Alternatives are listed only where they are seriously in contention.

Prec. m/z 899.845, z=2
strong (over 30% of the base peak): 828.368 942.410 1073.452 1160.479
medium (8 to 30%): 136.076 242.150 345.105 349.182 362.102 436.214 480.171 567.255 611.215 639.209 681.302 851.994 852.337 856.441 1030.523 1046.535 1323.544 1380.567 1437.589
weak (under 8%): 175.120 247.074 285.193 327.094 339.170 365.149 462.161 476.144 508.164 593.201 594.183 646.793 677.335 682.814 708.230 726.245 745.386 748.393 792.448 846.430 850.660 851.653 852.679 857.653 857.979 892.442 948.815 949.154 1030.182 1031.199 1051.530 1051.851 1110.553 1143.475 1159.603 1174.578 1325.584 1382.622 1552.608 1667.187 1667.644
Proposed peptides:
1. MDDGGYSMNFNMSSSR | 99%
Mods: none
Molecular formula: C71H107N21O28S3
Intensity explained: 68%
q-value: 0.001
Order taken from the database: none
Marked peaks:
136.08	Y immonium
175.12	y(1)
247.07	b(2)
345.11	internal-DDGG
349.18	y(3)
362.10	b(3)
365.15	internal-GGYS
436.21	y(4)
476.14	b(5)
567.26	y(5)
611.22	a(6)
639.21	b(6)
681.30	y(6)
708.23	b(7)-H2O
726.25	b(7)
828.37	y(7)
942.41	y(8)
1073.45	y(9)
1160.48	y(10)
1323.54	y(11)
1380.57	y(12)
1437.59	y(13)
1552.61	y(14)
1667.64	y(15)

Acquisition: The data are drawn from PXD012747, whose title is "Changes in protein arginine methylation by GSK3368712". In terms of species, the sample is from Homo sapiens. The protease used was trypsin. Peptides were fragmented with HCD.